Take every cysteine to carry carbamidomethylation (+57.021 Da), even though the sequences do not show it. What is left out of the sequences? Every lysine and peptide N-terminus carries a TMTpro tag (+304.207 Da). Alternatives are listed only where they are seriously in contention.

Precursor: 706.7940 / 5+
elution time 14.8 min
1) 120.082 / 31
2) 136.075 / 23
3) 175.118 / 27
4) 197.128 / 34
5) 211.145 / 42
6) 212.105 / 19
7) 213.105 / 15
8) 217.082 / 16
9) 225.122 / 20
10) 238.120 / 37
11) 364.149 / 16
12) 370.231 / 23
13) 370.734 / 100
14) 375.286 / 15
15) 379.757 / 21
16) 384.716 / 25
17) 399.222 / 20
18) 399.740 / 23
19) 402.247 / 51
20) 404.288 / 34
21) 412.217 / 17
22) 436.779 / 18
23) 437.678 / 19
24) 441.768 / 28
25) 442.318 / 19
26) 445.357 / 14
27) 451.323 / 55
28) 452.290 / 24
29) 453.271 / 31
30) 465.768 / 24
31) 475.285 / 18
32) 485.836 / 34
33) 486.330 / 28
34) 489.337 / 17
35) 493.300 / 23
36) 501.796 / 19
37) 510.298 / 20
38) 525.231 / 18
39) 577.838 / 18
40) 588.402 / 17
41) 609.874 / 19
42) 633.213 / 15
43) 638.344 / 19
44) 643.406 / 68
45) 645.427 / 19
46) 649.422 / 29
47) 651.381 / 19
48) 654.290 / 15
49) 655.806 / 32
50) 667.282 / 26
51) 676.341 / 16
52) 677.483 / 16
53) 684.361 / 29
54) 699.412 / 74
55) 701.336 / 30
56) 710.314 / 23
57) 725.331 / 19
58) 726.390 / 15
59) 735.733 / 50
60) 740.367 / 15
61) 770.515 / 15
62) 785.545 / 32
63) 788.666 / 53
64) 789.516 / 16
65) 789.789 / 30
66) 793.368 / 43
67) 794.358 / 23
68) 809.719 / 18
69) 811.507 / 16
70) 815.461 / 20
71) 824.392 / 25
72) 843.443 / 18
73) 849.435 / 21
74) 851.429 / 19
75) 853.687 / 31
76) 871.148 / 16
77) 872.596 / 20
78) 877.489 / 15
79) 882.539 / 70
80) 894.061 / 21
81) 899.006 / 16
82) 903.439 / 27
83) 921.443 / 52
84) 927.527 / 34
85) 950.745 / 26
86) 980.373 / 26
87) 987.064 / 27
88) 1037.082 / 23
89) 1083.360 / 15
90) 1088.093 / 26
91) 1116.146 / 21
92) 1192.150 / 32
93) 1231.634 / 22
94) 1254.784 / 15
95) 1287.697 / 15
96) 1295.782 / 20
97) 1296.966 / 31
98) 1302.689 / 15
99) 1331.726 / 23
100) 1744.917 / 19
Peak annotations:
| m/z | ion |
|---|---|
| 175.12 | y1 |
| 402.25 | y3 |
| 699.41 | y6 |
| 927.53 | y8 |
| 1331.73 | y12 |
| 899.01 | y17^2 |
| 404.29 | b1 |
| 643.41 | b4 |
| 811.51 | b6 |
| 882.54 | b7 |
| 120.08 | immonium F |
Sequence: VAPAPAAVVPPTGPGM(+15.99)APVPTGVFTDIPISNIR
Probability: 0.85
Could also be: something unlisted, probability 0.15
Mods: oxidation on M16 | Formula: C155[13C]7H262N38[15N]2O45S | Calculated mass: 3528.9339 Da | Matched intensity: 17% | Cleavages seen: 10 of 32 | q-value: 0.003 | Protein: Dihydrolipoyllysine-residue acetyltransferase component of pyruvate dehydrogenase complex, mitochondrial (DLAT, P10515) | Species: Homo sapiens | Observed mass: 3528.934 Da | Residues whose order the peaks leave open: A2-A4, P5-A6, V8-M16, A17-T21, G22-T25, D26-I27, P28-S30, N31-I32

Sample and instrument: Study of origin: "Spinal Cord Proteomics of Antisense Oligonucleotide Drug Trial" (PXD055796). The sample is from Homo sapiens. For digestion, trypsin was used. Peptides were fragmented with HCD and the spectra were recorded on Orbitrap Astral.